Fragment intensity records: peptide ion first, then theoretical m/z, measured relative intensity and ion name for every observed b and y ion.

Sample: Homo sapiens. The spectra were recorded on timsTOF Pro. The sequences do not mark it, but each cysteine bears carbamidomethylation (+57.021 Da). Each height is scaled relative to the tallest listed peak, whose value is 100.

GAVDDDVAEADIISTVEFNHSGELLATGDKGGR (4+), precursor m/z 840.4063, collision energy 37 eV
343.161	14 (b4),
381.199	82 (y8²⁺),
458.188	96 (b5),
573.215	47 (b6),
589.305	65 (y6),
672.284	49 (b7),
690.353	62 (y7),
699.360	84 (y14²⁺),
743.321	27 (b8),
756.382	46 (y15²⁺),
761.390	84 (y8),
872.363	12 (b9),
874.474	51 (y9),
894.437	26 (y17²⁺),
943.971	39 (y18²⁺),
987.558	58 (y10),
994.495	31 (y19²⁺),
1038.011	99 (y20²⁺),
1058.427	14 (b11),
1093.498	81 (b21²⁺),
1094.553	92 (y21²⁺),
1151.095	61 (y22²⁺),
1171.511	32 (b12),
1208.609	100 (y23²⁺),
1244.127	32 (y24²⁺),
1260.654	12 (y13),
1308.649	73 (y25²⁺),
1344.167	46 (y26²⁺),
1511.756	27 (y15)

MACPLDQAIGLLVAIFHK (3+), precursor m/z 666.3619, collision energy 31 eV
284.172	74 (y2),
363.116	61 (b3),
431.240	32 (y3),
499.313	72 (y9²⁺),
544.324	54 (y4),
615.361	29 (y5),
655.403	30 (y12²⁺),
688.279	39 (b6),
714.430	100 (y6),
816.338	42 (b7),
817.985	58 (y15²⁺),
827.514	38 (y7),
887.375	66 (b8),
898.000	63 (y16²⁺),
933.519	45 (y17²⁺),
940.598	26 (y8),
997.619	29 (y9),
1110.703	53 (y10),
1170.565	43 (b11),
1181.740	95 (y11),
1537.910	26 (y14)

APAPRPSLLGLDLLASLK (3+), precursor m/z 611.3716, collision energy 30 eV
347.229	42 (y3),
395.732	92 (b8²⁺),
418.266	46 (y4),
452.274	82 (b9²⁺),
493.288	14 (b5),
531.350	69 (y5),
644.434	100 (y6),
743.443	89 (b15²⁺),
759.461	34 (y7),
790.457	49 (b8),
796.990	95 (y15²⁺),
832.509	49 (y16²⁺),
881.035	57 (y17²⁺),
929.567	35 (y9),
960.562	65 (b10)

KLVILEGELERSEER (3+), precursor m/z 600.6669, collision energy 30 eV
304.162	52 (y2),
338.672	23 (y5²⁺),
341.255	34 (b3),
459.736	19 (y7²⁺),
520.236	17 (y4),
552.768	26 (y9²⁺),
617.289	33 (y10²⁺),
673.831	69 (y11²⁺),
676.337	5 (y5),
730.373	35 (y12²⁺),
779.907	100 (y13²⁺),
836.449	38 (y14²⁺),
882.529	14 (b8)

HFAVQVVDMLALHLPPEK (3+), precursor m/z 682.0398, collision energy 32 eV
285.135	11 (b2),
341.687	61 (b6²⁺),
356.172	56 (b3),
373.208	11 (y3),
417.248	53 (y7²⁺),
448.735	31 (b8²⁺),
452.766	86 (y8²⁺),
455.240	80 (b4),
470.261	72 (y4),
509.308	70 (y9²⁺),
574.828	69 (y10²⁺),
583.299	22 (b5),
583.345	67 (y5),
632.342	10 (y11²⁺),
681.876	52 (y12²⁺),
682.367	81 (b6),
720.404	29 (y6),
781.436	82 (b7),
787.929	29 (b14²⁺),
795.440	46 (y14²⁺),
896.462	34 (b8),
904.525	100 (y8),
949.503	28 (b17²⁺),
954.027	37 (y17²⁺),
1027.503	56 (b9),
1140.587	11 (b10),
1263.677	33 (y11),
1362.745	53 (y12)

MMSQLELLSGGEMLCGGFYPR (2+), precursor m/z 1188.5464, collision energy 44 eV
272.172	56 (y2),
435.235	100 (y3),
478.179	35 (b4),
582.303	34 (y4),
591.263	40 (b5),
639.325	35 (y5),
696.346	20 (y6),
720.305	23 (b6),
833.390	36 (b7),
856.377	45 (y7),
946.474	45 (b8),
969.461	39 (y8),
1033.506	11 (b9),
1090.527	38 (b10),
1100.502	59 (y9),
1229.544	22 (y10),
1276.591	21 (b12),
1286.566	48 (y11),
1343.587	45 (y12),
1407.632	31 (b13),
1430.619	8 (y13),
1520.716	46 (b14),
1543.703	30 (y14),
1656.787	8 (y15),
1680.746	25 (b15)

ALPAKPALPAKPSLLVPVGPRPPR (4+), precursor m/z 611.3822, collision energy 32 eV
369.224	55 (y3),
438.264	81 (y8²⁺),
481.313	43 (b5),
487.798	100 (y9²⁺),
525.326	38 (y4),
544.340	47 (y10²⁺),
578.366	65 (b6),
600.882	66 (y11²⁺),
644.398	9 (y12²⁺),
692.925	92 (y13²⁺),
762.487	26 (b8),
841.017	45 (y16²⁺),
875.521	59 (y8),
933.078	69 (y18²⁺),
974.589	29 (y9),
981.604	36 (y19²⁺)